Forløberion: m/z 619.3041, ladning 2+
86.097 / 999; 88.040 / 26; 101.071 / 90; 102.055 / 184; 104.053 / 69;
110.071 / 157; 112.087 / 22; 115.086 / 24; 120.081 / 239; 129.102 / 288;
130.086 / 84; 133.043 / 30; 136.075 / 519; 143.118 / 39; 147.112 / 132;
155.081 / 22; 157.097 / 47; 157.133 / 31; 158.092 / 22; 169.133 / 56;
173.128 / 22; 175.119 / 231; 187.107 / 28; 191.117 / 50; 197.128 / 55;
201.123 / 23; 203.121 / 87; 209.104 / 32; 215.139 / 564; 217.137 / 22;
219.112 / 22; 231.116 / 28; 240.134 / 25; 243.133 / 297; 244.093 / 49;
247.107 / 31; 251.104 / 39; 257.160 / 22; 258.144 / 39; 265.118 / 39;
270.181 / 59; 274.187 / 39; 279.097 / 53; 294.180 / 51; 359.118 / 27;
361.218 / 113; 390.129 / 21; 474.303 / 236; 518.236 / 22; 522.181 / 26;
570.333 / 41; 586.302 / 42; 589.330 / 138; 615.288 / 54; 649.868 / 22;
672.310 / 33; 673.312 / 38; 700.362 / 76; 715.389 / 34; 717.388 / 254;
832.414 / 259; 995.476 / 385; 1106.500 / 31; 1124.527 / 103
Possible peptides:
  LEYN[+0.9840]QDLSVR (prob. 99%)
Calculated mass: 1236.5986 Da
Precursor mass error: -4.0 ppm
Bond coverage: 9 of 9
Organism: Homo sapiens
Order not fixed by the main ion series: none
Peak identities:
175.119,y1 +R
274.187,y2 +V
361.218,y3 +S
474.303,y4 +L
589.330,y5 +D
717.388,y6 +Q
832.414,y7 +N[+0.9840]
995.476,y8 +Y
1124.527,y9 +E
243.133,b2 +LE
158.092,y1-NH3
257.160,y2-NH3
700.362,y6-NH3
1106.500,y9-H2O
215.139,a2
173.128,internal-LS-CO
187.107,internal-SV
201.123,internal-LS
244.093,internal-N[+0.9840]Q
251.104,internal-YN[+0.9840]-CO
279.097,internal-YN[+0.9840]
359.118,internal-N[+0.9840]QD
522.181,internal-YN[+0.9840]QD
86.097,immonium L/I
88.040,immonium D
101.071,immonium Q
102.055,immonium E
112.087,immonium R-NH3
136.075,immonium Y

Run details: Sample: Homo sapiens. The sample: clinical group: rheumatoid arthritis; material: CD8+ T cells; treatment: tocilizumab; time: 4 months; method: LC-MS/MS Q Exactive. Ions fragmented via HCD.